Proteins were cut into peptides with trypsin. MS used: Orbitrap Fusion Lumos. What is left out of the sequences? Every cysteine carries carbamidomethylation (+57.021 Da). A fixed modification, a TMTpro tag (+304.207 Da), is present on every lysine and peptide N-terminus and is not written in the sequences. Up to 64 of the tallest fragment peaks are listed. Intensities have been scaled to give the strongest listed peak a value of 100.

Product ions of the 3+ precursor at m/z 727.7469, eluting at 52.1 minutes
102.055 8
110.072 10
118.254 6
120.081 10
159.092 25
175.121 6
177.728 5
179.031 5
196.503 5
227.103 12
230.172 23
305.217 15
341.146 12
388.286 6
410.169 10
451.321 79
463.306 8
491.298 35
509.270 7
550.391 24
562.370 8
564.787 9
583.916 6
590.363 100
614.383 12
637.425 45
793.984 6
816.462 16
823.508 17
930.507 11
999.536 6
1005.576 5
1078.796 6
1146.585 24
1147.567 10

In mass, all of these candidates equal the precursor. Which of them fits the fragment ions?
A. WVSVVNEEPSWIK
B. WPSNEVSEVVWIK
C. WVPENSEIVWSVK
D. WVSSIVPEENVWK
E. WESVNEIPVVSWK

Choice C, WVPENSEIVWSVK. Ion types: b and y; matched: 3 for A, 2 for B, 9 for C, 3 for D and 3 for E.

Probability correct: 0.99
Assignments: 102.055 [E immonium], 159.092 [W immonium], 227.103 [internal PE], 305.217 [cleaved tag], 341.146 [internal PEN], 451.321 [y1+], 463.306 [a1+], 491.298 [b1+], 550.391 [y2+], 562.370 [a2+], 590.363 [b2+], 637.425 [y3+], 816.462 [b4+], 823.508 [y4+], 930.507 [b5+], 999.536 [b6-H2O+], 1146.585 [b7+]